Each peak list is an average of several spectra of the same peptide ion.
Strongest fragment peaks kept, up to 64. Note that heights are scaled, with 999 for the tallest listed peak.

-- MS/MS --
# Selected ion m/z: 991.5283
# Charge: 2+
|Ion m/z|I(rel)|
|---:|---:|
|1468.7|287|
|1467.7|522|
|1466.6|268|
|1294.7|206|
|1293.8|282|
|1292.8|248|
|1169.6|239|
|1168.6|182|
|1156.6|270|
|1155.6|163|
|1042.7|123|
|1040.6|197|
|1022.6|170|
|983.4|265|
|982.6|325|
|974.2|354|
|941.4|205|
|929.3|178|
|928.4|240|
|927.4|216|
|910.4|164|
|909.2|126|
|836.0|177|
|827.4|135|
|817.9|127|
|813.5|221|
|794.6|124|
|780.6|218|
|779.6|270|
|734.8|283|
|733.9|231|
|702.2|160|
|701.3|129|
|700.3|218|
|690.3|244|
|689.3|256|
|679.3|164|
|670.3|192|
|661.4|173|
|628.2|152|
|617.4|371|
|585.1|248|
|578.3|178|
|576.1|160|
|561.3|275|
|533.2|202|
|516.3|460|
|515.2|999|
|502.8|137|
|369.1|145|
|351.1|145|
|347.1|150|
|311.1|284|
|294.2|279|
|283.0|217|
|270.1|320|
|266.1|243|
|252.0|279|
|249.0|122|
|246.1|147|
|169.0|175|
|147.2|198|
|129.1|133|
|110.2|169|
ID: YFLHQ[Deamidated]HTIQLGQPATVK
ID confidence: 50%
Competing matches: YFLHQHTIQ[Deamidated]LGQPATVK, 45%
The doubt is over which residue is modified.
Peak labels for the first candidate: y1-18 (129.1), y1 (147.2), y2 (246.1), b2 (311.1), y3 (347.1), y5 (515.2), y5 M+1 (516.3), a4 (533.2), b4 (561.3), y11(2+) (578.3), b11(2+) (670.3), b5 (690.3), y7 (700.3), y7 M+1 (701.3), y8 (813.5), b6 (827.4), b7-18 (910.4), b7 (928.4), b7 M+1 (929.3), y9 (941.4), p-18(2+) (982.6), y11 (1155.6), b9 (1169.6), y12 (1292.8), b12 (1467.7), b12 M+1 (1468.7)

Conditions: Source species: Zea mays. The technique used to fragment the peptides was HCD. Fragment masses are of low resolution, good to about 0.5 m/z.